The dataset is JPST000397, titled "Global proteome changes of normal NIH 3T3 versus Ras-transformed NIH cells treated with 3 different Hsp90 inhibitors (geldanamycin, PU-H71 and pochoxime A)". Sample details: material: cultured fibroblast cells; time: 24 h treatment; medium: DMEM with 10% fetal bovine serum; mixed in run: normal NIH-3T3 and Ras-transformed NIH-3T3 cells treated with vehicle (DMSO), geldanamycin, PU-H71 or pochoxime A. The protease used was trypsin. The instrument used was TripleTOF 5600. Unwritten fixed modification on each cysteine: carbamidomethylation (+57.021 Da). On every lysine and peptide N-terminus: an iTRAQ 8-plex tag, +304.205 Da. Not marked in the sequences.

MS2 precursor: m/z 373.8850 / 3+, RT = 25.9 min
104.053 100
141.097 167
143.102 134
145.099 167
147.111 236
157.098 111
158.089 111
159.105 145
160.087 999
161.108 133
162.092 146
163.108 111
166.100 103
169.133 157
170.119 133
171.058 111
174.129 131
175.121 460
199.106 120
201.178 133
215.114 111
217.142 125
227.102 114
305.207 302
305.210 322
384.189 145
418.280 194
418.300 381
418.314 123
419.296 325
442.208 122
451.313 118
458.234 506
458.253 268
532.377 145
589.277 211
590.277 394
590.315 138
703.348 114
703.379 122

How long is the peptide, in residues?
Its length is 7 residues.

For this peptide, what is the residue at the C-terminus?
Arginine, symbol R.

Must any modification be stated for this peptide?
Nope.

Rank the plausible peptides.
ILMGPER
Probability: 0.95

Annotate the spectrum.
458.234: y4, 175.121: y1, 418.300: b1, 305.210: intact tag, 589.277: y5, 384.189: y3-NH3, 158.089: y1-NH3, 104.053: immonium M

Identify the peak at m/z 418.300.
The annotation at m/z 418.300 is b1, which stands for the first residue (I), charge 1+.

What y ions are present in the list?
y1, y4 and y5.